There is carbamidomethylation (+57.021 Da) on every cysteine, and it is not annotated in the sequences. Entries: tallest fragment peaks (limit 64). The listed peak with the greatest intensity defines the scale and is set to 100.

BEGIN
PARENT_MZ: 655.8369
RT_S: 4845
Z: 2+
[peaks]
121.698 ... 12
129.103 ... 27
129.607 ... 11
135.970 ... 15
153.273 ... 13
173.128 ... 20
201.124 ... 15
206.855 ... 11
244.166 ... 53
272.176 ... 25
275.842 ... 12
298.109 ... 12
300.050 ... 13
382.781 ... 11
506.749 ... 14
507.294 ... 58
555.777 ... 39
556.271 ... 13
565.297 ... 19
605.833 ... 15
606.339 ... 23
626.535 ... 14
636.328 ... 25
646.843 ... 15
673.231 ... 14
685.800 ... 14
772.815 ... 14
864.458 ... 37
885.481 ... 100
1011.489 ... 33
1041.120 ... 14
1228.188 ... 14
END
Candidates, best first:
* LSVM(ox)K(succ)AGTYPK (highly likely, 90%)
Formula: C58H95N13O19S
Theoretical neutral mass: 1309.6588 Da
Cleavages seen: 6 of 10
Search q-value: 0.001
Source protein: ATP synthase subunit gamma, mitochondrial (ATP3, P38077)
Residues: 184-194
Precursor neutral mass: 1309.659 Da
Cleavage: one end was not made by the enzyme
Order not fixed by the main ion series: L1-S2, G7-Y9, P10-K11
Marked peaks: [(244.166, "y2"), (565.297, "y5"), (636.328, "y6"), (864.458, "y7"), (1011.489, "y8"), (555.777, "y9++"), (201.124, "b2"), (129.103, "y1-H2O"), (173.128, "a2"), (646.843, "prec-H2O++")]

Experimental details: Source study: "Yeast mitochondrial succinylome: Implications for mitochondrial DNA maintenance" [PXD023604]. Origin (species): Saccharomyces cerevisiae. Sample details: material: mitochondria (mitoplasts); genotype: wild type; extract: anti-succinyllysine enrichment. Protein digestion was performed with trypsin. The mass spectrometer used was LTQ Orbitrap Elite, with HCD as the fragmentation method.